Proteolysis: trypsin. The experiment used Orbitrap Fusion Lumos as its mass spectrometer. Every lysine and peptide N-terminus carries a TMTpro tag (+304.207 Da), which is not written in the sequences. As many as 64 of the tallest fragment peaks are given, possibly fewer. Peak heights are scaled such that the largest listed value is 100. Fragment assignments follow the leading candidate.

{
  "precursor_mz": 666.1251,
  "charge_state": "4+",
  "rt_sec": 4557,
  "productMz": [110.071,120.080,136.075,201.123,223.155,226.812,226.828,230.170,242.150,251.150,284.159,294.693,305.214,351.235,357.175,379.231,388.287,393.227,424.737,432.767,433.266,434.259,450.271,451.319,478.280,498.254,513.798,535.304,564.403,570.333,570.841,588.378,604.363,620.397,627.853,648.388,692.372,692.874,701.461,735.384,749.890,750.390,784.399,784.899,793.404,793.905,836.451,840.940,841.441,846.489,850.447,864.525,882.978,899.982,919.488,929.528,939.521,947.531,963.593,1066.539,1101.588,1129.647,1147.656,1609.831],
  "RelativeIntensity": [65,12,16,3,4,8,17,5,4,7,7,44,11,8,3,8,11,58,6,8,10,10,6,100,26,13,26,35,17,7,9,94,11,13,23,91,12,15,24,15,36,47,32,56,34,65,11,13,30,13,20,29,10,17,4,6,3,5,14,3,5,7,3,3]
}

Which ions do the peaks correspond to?
451.32 [y1+]; 588.38 [y2+]; 294.69 [y2++]; 701.46 [y3+]; 351.24 [y3++]; 864.53 [y4+]; 432.77 [y4++]; 963.59 [y5+]; 434.26 [b1+]; 535.30 [b2+]; 648.39 [b3+]; 393.23 [b4++]; 478.28 [b6++]; 513.80 [b7++]; 627.85 [b9++]; 692.37 [b10++]; 749.89 [b11++]; 793.40 [b12++]; 784.40 [b12-H2O++]; 840.94 [b13-H2O++]; 620.40 [a3+]; 201.12 [int(SI)]; 223.16 [int(IH-CO)]; 242.15 [int(LGA)]; 251.15 [int(IH)]; 357.18 [int(GALD)]; 110.07 [immonium H]; 136.08 [immonium Y]; 305.21 [tag ion]; 692.87 [b10++ isotope]; 750.39 [b11++ isotope]; 784.90 [b12-H2O++ isotope]

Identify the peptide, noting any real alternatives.
ETIHLGALDEDSIVYIHK
Reliability: very strong, 99%

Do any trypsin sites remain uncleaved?
It has none.

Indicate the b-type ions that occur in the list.
b1, b2, b3, b4, b6, b7, b9, b10, b11 and b12.

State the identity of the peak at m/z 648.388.
For m/z 648.388, the assignment is b3+: the first 3 residues (ETI), charge 1+.